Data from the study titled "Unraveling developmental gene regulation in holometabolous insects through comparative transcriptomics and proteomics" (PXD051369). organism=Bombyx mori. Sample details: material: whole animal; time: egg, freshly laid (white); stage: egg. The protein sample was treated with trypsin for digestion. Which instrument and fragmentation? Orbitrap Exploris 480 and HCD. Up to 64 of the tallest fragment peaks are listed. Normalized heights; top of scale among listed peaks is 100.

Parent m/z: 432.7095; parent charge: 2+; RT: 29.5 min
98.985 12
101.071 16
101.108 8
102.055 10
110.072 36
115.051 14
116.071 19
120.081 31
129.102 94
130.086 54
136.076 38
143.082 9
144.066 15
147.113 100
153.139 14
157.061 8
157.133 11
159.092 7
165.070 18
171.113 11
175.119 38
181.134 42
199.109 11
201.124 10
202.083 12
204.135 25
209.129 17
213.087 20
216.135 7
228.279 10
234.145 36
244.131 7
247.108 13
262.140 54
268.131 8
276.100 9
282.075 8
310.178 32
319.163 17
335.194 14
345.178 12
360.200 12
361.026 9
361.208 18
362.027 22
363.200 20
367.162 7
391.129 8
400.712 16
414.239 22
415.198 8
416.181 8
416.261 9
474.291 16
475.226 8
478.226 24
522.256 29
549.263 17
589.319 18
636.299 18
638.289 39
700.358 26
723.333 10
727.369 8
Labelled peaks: 147.113: y(1) | 262.140: y(2) | 361.208: y(3) | 474.291: y(4) | 589.319: y(5) | 276.100: b(2) | 391.129: b(3) | 129.102: y(1)-H2O | 130.086: y(1)-NH3 | 244.131: y(2)-H2O | 700.358: y(6)-NH3 | 400.712: prec-CH4SO(2+) | 101.071: imm(Q) | 101.108: imm(K)
First choice: M[Oxidation]QDLVDK
Confidence: very strong
Chemical formula: C35H61N9O14S
Calculated mass: 863.4059 Da
Cleavages seen: 5 of 6
Precursor neutral mass: 863.404 Da